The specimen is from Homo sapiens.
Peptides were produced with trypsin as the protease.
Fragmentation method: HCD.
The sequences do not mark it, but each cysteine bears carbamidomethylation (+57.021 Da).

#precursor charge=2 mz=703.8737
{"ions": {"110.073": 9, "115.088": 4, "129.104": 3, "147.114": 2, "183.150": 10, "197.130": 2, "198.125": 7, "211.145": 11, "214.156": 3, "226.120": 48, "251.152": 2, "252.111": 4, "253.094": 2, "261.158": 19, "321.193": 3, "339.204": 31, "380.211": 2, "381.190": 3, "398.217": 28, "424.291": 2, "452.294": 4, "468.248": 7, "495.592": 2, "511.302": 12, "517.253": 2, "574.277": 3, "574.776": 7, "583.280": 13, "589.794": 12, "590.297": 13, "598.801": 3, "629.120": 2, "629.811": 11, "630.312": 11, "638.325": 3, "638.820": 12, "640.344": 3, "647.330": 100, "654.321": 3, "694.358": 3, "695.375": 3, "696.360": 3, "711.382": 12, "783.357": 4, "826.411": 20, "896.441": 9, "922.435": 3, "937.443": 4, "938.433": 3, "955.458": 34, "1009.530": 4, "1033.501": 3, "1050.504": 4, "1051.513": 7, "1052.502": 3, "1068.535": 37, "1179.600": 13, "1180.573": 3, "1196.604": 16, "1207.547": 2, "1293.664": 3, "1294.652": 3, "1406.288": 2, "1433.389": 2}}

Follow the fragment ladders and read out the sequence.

Precursor m/z 703.8737 at 2+ works out to 1405.733 Da neutral mass.

y ladder, starting at 19.018 for water plus a proton, read from the C-terminus:
y1 147.114: +128.096 = K
y2 261.158: +114.044 = N
y3 398.217: +137.059 = H
y4 511.302: +113.085 = L/I
y5 640.344: +129.042 = E
y6 711.382: +71.038 = A
y7 826.411: +115.029 = D
y8 955.458: +129.047 = E
y9 1068.535: +113.077 = L/I
y10 1196.604: +128.069 = Q
Step from the last y ion to MH+: 210.14 = possibly L/I + P (order not shown)

Reading the b ions from the N-terminus, with a proton (1.007) as the start:
b2 211.145: +210.138 = possibly L/I + P (order not shown)
b3 339.204: +128.059 = Q
b4 452.294: +113.090 = L/I
b6 696.360: +244.066 = possibly D + E (order not shown)
b8 896.441: +200.081 = possibly A + E (order not shown)
b9 1009.530: +113.089 = L/I
Subtract the last b ion from the whole peptide (MH+, less water): 379.20 = a stretch that the mass alone does not identify

Together the steps give {210.138}QLEDAELHNK, with each open stretch written as its mass. Any L could be I.

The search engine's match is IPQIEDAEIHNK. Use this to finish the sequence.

Gap 210.138 -> IP (210.137)
Whole peptide: calculated 1405.720 Da, measured 1405.733.

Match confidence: very strong
Interpreted peaks: y11(2+) 647.330; int PQ 226.120; y9 1068.535; y8 955.458; b3 339.204; y3 398.217; y7 826.411; y2 261.158; y10 1196.604; int PQIED 583.280; y10-H2O(2+) isotope 590.297; y10-H2O(2+) 589.794; y4 511.302; y6 711.382; y11-NH3(2+) 638.820; b2 211.145; a2 183.150; b8 896.441; imm(H) 110.073; int PQ-CO 198.125; y9-NH3 1051.513; int PQIE 468.248; b9 1009.530; int HN 252.111; b4 452.294; y8-H2O 937.443; b3-H2O 321.193; y8-NH3 938.433; y6-NH3 694.358; y5 640.344; y1-H2O 129.104; b6 696.360; y11-H2O(2+) 638.325; y3-NH3 381.190; y10(2+) 598.801; a4 424.291; y1 147.114; int IH 251.152